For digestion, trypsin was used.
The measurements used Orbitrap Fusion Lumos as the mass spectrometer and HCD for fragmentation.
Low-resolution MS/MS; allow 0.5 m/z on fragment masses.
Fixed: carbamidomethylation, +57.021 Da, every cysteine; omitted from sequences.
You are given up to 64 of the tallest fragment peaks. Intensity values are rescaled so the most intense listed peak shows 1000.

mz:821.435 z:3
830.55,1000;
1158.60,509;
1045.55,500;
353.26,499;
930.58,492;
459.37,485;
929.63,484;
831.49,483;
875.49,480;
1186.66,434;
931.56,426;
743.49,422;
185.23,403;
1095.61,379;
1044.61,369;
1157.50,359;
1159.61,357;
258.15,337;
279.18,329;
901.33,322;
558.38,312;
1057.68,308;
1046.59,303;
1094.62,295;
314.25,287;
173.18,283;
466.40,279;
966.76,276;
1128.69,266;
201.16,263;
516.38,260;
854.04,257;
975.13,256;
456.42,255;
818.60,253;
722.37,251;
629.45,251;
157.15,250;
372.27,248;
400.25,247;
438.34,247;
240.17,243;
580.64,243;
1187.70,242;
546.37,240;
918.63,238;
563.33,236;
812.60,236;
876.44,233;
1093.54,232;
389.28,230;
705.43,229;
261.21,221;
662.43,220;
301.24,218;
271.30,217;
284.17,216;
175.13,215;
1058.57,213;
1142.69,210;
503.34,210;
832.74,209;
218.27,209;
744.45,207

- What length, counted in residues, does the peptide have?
  Length: 24 residues.

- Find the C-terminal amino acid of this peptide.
  Lysine, i.e. K.

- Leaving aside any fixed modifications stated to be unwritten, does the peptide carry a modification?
  None to report.

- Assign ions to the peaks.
  218.27: y2 +AK; 459.37: y5 +GAL; 558.38: y6 +V; 629.45: y7 +A; 743.49: y8 +N; 830.55: y9 +S; 929.63: y10 +V; 1057.68: y11 +Q; 1186.66: y12 +E; 901.33: y18^2; 157.15: b2 +VG; 271.30: b3 +N; 400.25: b4 +E; 563.33: b5 +Y; 662.43: b6 +V; 1158.60: b23^2; 201.16: y2-NH3; 314.25: y3-NH3; 812.60: y9-H2O; 546.37: b5-NH3; 930.58: b9-H2O; 372.27: a4 or y8^2; 744.45: y8 isotope; 831.49: y9 isotope; 1187.70: y12 isotope

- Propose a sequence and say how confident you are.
  VGNEYVTKGQTVEQVSNAVGALAK [99%]

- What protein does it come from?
  Myosin-2 (MYH2, Q9UKX2), residues 409 to 432.

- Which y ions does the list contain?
  y2, y5, y6, y7, y8, y9, y10, y11, y12 and y18.

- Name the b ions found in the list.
  b2, b3, b4, b5, b6 and b23.